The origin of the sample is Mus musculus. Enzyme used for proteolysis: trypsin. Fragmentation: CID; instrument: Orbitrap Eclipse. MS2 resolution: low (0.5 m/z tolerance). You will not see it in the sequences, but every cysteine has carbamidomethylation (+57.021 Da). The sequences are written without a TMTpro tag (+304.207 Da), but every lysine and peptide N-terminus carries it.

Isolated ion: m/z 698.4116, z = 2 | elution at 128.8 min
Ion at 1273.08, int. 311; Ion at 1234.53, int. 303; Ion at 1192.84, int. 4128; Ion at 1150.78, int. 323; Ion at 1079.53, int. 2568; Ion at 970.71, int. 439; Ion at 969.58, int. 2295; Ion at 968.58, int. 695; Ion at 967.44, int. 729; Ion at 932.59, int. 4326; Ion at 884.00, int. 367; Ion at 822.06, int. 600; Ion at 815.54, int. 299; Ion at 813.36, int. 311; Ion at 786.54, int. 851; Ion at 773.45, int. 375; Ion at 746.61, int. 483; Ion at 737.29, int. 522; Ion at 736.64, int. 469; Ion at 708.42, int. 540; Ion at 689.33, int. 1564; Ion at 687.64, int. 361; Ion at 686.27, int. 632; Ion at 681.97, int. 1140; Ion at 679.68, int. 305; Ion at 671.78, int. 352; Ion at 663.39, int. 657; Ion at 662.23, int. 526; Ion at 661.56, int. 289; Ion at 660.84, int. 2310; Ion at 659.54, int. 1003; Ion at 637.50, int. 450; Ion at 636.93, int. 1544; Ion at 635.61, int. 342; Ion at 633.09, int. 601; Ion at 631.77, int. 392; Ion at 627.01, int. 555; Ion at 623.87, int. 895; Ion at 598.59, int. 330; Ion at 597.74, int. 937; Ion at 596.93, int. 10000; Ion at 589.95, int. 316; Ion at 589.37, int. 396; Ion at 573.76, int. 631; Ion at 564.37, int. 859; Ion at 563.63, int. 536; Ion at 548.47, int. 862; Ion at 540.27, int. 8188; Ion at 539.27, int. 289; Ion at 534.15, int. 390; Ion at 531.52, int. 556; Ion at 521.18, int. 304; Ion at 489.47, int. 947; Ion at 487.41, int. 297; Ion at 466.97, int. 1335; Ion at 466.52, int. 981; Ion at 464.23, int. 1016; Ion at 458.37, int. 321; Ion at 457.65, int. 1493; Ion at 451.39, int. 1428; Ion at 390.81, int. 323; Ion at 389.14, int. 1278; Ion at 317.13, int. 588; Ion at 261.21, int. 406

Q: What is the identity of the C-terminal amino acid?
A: Glycine (G)

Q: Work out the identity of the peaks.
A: 317.13 = y3; 464.23 = y4; 737.29 = y7; 489.47 = b2; 659.54 = b4; 746.61 = b5; 932.59 = b7; 1079.53 = b8; 1192.84 = b9; 815.54 = b6-H2O; 689.33 = parent-H2O 2+

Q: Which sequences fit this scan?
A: ALGISSVFLQG [99%]

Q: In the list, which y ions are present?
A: y3, y4 and y7.